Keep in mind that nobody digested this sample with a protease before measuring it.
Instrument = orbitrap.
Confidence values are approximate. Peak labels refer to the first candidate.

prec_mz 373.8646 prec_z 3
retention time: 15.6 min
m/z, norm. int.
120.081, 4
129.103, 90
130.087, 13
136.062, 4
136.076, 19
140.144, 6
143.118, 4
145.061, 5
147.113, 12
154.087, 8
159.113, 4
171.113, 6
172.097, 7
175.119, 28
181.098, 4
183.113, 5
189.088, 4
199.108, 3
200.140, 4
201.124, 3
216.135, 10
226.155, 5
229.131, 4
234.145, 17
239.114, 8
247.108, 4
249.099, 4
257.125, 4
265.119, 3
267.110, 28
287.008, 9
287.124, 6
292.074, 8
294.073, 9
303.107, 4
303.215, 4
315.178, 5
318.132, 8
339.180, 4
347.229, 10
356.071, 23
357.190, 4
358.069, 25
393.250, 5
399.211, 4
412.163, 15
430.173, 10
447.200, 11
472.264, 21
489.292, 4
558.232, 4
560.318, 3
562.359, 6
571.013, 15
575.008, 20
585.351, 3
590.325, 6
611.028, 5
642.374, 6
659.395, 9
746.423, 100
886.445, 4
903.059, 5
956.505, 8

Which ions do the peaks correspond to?
147.11 [y1 +K], 234.15 [y2 +S], 347.23 [y3 +L], 562.36 [y5 +SK], 267.11 [b2 +HE], 430.17 [b3 +Y], 558.23 [b4 +Q], 886.45 [b7 +SKL], 129.10 [y1-H2O], 130.09 [y1-NH3], 216.14 [y2-H2O], 249.10 [b2-H2O], 412.16 [b3-H2O], 239.11 [a2], 136.08 [Y immonium]

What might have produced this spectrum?
1. HEYQSKLSK	confident, 99%

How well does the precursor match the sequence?
The deviation from the calculated m/z of 373.8646 is 0.0 ppm.

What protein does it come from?
Src substrate cortactin (CTTN, Q14247), residues 102 to 110.